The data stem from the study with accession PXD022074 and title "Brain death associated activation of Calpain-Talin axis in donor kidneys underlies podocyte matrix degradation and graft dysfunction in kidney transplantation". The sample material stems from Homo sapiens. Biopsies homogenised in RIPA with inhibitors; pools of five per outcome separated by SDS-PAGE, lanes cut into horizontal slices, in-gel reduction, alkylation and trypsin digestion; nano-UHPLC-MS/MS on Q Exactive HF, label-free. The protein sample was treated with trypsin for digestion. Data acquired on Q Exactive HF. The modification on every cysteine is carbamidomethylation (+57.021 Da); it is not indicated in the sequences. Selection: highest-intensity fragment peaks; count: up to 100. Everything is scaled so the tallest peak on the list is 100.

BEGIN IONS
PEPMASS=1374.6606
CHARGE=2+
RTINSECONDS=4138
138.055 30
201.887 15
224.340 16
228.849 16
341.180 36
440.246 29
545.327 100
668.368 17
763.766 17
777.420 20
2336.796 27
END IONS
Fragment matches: 545.327 -> y5; 777.420 -> y7 +TM; 341.180 -> b3 +[Acetyl]-GLQ; 440.246 -> b4 +V; 668.368 -> b6 +VE
Peptide call: [Acetyl]-GLQVVEHACSVTSLMMGETMPSITK - toss-up, 40%